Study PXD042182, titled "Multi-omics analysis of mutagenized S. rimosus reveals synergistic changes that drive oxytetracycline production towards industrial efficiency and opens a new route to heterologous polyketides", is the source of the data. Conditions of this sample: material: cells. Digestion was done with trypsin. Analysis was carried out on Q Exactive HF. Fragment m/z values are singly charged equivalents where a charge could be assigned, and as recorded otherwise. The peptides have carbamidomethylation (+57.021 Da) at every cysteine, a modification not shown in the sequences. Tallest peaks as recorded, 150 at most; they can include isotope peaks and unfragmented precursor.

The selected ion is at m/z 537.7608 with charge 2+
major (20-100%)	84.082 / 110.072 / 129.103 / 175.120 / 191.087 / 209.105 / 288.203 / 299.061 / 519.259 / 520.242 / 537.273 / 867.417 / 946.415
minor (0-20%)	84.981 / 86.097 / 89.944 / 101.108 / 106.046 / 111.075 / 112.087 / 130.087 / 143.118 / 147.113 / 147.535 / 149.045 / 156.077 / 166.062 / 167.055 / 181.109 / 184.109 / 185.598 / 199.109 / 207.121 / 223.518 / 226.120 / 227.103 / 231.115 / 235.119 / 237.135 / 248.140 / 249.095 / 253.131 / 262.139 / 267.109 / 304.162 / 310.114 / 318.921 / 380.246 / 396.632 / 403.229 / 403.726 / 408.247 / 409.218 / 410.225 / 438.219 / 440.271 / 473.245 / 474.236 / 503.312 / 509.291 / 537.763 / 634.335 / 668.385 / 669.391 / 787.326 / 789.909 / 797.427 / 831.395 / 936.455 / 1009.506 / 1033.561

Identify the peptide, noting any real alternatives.
KDANENDLR, 99%

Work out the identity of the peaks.
- immonium K-NH3, 84.082
- immonium L/I, 86.097
- a1, 101.108
- immonium R-NH3, 112.087
- y1, 175.120
- b2-H2O, 226.120
- b2-NH3, 227.103
- y2, 288.203
- y3, 403.229
- prec(2+), 537.763
- b7, 787.326
- y7, 831.395
- y8, 946.415

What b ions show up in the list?
b7.